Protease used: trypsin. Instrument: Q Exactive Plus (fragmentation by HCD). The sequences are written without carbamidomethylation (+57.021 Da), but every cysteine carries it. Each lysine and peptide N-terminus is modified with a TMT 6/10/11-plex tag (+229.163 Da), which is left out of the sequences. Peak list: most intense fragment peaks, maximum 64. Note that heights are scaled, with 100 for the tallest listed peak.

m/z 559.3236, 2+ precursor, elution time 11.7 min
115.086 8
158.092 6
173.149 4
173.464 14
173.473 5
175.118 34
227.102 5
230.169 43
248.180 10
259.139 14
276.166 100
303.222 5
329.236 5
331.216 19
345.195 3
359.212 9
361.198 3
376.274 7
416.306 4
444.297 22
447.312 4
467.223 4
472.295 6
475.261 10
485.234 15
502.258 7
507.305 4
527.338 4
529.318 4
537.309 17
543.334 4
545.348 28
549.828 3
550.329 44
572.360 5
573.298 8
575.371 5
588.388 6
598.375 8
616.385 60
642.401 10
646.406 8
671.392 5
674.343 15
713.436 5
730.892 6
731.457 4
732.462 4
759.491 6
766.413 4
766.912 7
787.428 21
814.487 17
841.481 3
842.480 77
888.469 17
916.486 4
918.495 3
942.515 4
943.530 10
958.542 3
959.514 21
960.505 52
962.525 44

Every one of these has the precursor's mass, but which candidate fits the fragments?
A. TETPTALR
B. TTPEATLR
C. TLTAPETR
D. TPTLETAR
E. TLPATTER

C, which is TLTAPETR.

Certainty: very strong
Identified fragments:
158.092,y1-NH3
175.118,y1
227.102,internal PE
230.169,intact tag
259.139,y2-NH3
276.166,y2
303.222,a1
331.216,b1
416.306,a2
444.297,b2
485.234,y4-NH3
502.258,y4
527.338,b3-H2O
545.348,b3
573.298,y5
588.388,a4
598.375,b4-H2O
616.385,b4
674.343,y6
713.436,b5
787.428,y7
814.487,a6
842.480,b6
943.530,b7